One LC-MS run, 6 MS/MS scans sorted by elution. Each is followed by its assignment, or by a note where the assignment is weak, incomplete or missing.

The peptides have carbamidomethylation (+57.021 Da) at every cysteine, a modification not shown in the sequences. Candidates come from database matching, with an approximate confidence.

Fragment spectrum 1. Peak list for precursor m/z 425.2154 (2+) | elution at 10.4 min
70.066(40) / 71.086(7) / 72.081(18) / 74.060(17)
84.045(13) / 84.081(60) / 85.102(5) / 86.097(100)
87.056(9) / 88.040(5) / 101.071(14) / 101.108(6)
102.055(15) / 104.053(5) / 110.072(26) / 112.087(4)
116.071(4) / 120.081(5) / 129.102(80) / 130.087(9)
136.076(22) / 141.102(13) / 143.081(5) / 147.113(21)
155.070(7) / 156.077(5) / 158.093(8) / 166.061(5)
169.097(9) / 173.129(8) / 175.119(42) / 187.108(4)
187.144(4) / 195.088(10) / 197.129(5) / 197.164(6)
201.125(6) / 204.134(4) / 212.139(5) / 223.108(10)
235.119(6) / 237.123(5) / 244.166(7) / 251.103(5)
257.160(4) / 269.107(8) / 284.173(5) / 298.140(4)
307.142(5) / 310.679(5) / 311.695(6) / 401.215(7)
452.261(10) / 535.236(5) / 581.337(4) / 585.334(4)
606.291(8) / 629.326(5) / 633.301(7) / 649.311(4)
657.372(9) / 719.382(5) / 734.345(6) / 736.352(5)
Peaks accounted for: 147.113 y1+ +K, 204.134 y2+ +G, 649.311 y7+, 736.352 y8+ +S, 201.125 b2+ +IS, 129.102 y1-H2O+, 130.087 y1-NH3+, 187.108 y2-NH3+, 173.129 a2+, 74.060 Imm-T, 84.081 Imm-K-NH3, 86.097 Imm-L/I, 88.040 Imm-D, 101.108 Imm-K
Rank 1: ISTATGDGK (0.60) or ELACEVK via the M+1 peak (0.10) or other (0.30)
The evidence is split between these peptides.

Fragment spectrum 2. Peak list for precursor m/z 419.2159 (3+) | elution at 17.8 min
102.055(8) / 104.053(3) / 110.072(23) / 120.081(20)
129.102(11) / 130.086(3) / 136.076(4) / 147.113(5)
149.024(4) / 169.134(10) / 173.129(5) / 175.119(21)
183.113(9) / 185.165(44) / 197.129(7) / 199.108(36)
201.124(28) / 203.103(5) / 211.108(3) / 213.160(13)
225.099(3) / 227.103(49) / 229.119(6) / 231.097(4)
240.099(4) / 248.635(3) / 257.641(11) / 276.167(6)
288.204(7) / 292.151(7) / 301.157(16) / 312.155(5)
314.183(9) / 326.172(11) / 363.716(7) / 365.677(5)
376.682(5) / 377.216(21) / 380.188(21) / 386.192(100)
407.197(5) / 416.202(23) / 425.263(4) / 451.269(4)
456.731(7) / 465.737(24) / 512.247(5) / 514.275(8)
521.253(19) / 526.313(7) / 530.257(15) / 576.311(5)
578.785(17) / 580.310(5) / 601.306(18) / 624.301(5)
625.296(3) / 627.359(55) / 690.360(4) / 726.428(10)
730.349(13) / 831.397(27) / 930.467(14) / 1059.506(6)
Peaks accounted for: 175.119 y1+ +R, 276.167 y2+ +T, 377.216 y3+ +T, 514.275 y4+ +H, 257.641 y4++, 601.306 y5+ +S, 301.157 y5++, 730.349 y6+ +E, 365.677 y6++, 831.397 y7+ +T, 416.202 y7++, 930.467 y8+ +V, 465.737 y8++, 1059.506 y9+ +E, 530.257 y9++, 578.785 y10++ +P, 386.192 y10+++, 197.129 b2+ +VP, 326.172 b3+ +E, 248.635 y4-H2O++, 292.151 y5-H2O++, 407.197 y7-H2O++, 456.731 y8-H2O++, 521.253 y9-H2O++, 169.134 a2+, 102.055 Imm-E, 110.072 Imm-H
Rank 1: VPEVTESHTTR (0.99)

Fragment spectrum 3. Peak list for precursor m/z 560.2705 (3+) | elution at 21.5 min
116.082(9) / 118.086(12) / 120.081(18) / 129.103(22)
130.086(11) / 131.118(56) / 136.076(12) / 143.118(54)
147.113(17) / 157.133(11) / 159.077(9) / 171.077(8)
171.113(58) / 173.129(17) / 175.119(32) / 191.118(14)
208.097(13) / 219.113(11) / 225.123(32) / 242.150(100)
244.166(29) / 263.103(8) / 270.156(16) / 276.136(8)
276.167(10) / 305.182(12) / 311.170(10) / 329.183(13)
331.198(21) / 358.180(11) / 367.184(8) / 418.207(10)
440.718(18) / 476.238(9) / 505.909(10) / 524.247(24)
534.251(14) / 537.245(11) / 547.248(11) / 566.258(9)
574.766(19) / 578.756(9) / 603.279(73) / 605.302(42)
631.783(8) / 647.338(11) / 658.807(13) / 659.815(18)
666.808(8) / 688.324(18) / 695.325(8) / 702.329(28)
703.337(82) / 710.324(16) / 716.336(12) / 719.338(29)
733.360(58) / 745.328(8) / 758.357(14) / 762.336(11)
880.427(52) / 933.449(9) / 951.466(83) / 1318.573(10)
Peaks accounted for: 175.119 y1+ +R, 733.360 y7+, 367.184 y7++, 716.336 y7-NH3+, 358.180 y7-H2O++, 136.076 Imm-Y
Rank 1: VYNVDGPSNNATGQSR (0.35) or other (0.65)

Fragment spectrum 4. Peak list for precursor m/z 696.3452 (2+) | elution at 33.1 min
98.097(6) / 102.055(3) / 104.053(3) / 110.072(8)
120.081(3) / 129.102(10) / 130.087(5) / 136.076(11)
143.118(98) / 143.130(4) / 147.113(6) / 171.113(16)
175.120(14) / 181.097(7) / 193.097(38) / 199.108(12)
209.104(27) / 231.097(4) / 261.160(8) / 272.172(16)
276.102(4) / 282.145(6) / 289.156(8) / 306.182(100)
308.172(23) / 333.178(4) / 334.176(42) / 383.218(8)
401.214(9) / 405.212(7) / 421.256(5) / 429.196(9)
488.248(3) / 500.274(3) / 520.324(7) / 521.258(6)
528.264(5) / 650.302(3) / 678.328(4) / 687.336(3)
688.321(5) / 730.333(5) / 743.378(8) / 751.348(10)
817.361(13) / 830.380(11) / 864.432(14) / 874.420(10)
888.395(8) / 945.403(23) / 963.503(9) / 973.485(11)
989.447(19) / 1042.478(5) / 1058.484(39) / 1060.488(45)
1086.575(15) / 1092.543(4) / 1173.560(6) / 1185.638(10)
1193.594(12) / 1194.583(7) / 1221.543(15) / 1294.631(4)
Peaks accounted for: none
Rank 1: no confident match

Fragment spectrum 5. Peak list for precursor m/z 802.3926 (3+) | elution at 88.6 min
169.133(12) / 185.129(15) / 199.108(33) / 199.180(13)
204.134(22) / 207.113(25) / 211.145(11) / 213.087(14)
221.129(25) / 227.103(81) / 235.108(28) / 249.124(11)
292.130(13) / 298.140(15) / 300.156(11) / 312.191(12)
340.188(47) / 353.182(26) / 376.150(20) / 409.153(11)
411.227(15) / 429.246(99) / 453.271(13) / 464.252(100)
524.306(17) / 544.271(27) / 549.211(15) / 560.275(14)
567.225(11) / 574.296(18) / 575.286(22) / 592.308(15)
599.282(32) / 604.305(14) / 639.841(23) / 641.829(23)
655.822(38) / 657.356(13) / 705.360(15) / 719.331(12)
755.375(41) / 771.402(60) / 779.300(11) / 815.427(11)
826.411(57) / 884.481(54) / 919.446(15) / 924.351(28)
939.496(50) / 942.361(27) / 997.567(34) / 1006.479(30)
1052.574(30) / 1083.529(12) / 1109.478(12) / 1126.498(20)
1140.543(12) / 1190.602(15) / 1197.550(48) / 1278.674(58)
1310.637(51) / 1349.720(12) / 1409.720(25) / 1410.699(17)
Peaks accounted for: none
Rank 1: unassigned
Several fragments fit a peptide of similar m/z: YALNHPDTVEGLVLINIDPNAK/3 at m/z 802.77, with 235.108 b2+, 429.246 y4+, 544.271 y5+, 657.356 y6+, 771.402 y7+, 884.481 y8+, 997.567 y9+, 1197.550 b11+, 1310.637 b12+

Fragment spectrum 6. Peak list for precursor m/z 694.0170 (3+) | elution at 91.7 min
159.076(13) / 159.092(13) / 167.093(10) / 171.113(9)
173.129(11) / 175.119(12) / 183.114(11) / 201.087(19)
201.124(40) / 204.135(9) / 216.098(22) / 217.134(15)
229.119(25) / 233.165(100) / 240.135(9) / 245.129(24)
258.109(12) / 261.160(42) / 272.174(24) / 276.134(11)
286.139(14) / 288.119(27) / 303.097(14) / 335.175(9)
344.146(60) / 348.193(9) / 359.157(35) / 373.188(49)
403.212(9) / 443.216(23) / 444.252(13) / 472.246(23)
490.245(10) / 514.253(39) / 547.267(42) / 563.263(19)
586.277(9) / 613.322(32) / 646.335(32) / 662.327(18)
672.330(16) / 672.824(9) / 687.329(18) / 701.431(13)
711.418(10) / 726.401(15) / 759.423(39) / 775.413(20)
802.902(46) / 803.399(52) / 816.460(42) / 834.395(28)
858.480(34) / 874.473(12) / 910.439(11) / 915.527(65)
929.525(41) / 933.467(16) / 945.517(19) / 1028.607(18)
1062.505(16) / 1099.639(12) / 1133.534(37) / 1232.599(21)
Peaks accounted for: none
Rank 1: no peptide assigned
Several fragments fit a peptide of similar m/z: TGEAIVDAALSALR/2 at m/z 693.88, with 159.076 b2+, 175.119 y1+, 288.119 b3+, 359.157 b4+, 701.431 y7+, 816.460 y8+, 915.527 y9+, 1028.607 y10+

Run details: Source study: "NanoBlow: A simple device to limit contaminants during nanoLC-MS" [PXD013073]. Sample from Mus musculus. Sample details: material: brain tryptic digest; dose: 100 ng peptide injected. The sample was digested using trypsin. Precursors were fragmented using HCD; instrument: Q Exactive.